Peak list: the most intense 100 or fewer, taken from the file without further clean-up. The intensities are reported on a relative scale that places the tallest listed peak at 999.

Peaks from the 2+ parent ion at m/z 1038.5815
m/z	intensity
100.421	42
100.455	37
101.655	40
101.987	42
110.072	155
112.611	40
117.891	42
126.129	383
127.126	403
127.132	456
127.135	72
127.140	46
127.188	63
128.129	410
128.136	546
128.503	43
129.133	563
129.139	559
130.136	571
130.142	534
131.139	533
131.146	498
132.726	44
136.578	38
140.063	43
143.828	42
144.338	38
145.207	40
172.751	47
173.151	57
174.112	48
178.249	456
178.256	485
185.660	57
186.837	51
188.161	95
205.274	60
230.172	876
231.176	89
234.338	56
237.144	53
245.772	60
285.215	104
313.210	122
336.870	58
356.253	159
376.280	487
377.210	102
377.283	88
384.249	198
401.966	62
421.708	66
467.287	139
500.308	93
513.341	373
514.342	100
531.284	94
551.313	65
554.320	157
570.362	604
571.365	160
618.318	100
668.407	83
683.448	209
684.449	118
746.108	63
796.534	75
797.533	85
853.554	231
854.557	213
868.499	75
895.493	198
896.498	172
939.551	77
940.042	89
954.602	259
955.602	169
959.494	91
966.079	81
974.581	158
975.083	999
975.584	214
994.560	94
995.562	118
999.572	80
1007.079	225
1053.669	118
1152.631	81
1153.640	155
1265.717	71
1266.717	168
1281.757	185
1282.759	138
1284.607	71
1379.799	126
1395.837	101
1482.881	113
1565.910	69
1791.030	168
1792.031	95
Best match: [TMT6plex]-M[Oxidation]AM[Oxidation]SLGGNVTGLLGHK[TMT6plex] (99%)
Molecular formula: C83[13C]8H156N22[15N]2O26S2 | Precursor mass error: +10.2 ppm | Backbone bonds with an ion: 10 of 15 | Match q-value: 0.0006 | Protein match: FAD linked oxidase domain protein (Dhaf_4383, B8FVI6) | Protein positions: 375-390 | Neutral mass: 2075.148 Da
Interpreted peaks: 110.072: imm H, 126.129: tag reporter, 127.126: tag reporter, 127.132: tag reporter, 127.135: tag reporter, 127.140: tag reporter, 128.129: tag reporter, 128.136: tag reporter, 129.133: tag reporter, 129.139: tag reporter, 130.136: tag reporter, 130.142: tag reporter, 131.139: tag reporter, 131.146: tag reporter, 230.172: intact tag, 231.176: intact tag isotope, 376.280: y1, 377.210: b1, 377.283: y1 isotope, 384.249: b2-CH4SO, 513.341: y2, 514.342: y2 isotope, 531.284: b3-CH4SO, 570.362: y3, 571.365: y3 isotope, 618.318: b4-CH4SO, 683.448: y4, 684.449: y4 isotope, 796.534: y5, 853.554: y6, 854.557: y6 isotope, 954.602: y7, 955.602: y7 isotope, 959.494: b8-CH4SO, 1053.669: y8, 1281.757: y11, 1282.759: y11 isotope

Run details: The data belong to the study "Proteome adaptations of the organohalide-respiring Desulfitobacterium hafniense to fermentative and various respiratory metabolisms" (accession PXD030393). Organism(s): Desulfitobacterium hafniense DCB-2. The sample: strain: DCB-2; material: cells; extract: OFF-Gel peptide fraction; fraction: 12. Digested with trypsin. Setup: Orbitrap Fusion Lumos, HCD.